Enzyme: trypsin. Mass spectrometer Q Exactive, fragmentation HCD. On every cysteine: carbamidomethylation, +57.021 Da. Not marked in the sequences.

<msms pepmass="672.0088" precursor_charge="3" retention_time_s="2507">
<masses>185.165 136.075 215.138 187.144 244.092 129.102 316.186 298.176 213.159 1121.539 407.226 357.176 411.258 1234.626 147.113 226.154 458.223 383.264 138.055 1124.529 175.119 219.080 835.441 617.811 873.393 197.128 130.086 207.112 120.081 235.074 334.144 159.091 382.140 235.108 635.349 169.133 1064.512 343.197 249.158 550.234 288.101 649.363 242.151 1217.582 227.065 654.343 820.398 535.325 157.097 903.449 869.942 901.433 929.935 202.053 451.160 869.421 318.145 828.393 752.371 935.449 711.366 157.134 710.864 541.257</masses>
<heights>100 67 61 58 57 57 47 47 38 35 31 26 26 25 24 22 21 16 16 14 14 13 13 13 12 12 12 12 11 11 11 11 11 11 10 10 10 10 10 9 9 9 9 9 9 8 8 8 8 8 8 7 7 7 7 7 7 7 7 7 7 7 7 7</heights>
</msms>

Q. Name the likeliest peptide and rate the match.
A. VLYAM[+15.9949]SVLGNDWNKPYK (near certain, 99%)

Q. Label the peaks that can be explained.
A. 147.113 is y1 +K | 407.226 is y3 +PY | 535.325 is y4 +K | 649.363 is y5 +N | 835.441 is y6 +W | 1064.512 is y8 +ND | 1121.539 is y9 +G | 1234.626 is y10 +L | 617.811 is y10 2+ | 710.864 is y12 2+ +SV | 901.433 is y15 2+ +YAM[+15.9949] | 213.159 is b2 +VL | 129.102 is y1-H2O | 130.086 is y1-NH3 | 1217.582 is y10-NH3 | 185.165 is a2 | 334.144 is internal M[+15.9949]SV | 382.140 is internal YAM[+15.9949] | 136.075 is immonium Y | 159.091 is immonium W | 711.366 is y12 2+ isotope

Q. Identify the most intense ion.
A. The ion a2 accounts for m/z 185.165: the first 2 residues (VL), charge 1+, minus CO.